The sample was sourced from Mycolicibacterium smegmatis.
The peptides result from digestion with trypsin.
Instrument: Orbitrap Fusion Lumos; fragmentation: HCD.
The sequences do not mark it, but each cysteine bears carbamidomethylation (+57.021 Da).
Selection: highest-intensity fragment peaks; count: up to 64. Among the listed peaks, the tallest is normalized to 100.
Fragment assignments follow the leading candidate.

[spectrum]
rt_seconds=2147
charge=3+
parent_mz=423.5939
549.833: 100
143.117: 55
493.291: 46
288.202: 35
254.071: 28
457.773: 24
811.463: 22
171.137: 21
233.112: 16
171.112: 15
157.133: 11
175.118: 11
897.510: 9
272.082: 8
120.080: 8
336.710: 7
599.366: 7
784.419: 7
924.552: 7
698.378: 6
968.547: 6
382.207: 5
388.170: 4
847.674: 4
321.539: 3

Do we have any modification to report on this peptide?
Negative.

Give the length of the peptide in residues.
11 residues.

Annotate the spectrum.
175.118 (y1 +R), 288.202 (y2 +L), 336.710 (y5(2+) +RVE), 457.773 (y7(2+) +IE), 493.291 (y8(2+) +A), 549.833 (y9(2+) +L), 599.366 (y10(2+) +V), 171.112 (b2 +AV), 897.510 (y7-17), 968.547 (y8-17), 143.117 (a2)

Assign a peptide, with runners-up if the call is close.
AVLAIERVELR - confident

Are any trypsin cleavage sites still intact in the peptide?
Yes: after R7 (1 in all).

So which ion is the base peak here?
That peak, m/z 549.833, is y9(2+): the last 9 residues (LAIERVELR), charge 2+.

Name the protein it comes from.
Acyltransferase plsB1 (MSMEI_4586, I7FQL6), residues 163 to 173.

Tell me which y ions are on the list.
y1, y2, y5, y7, y8, y9 and y10.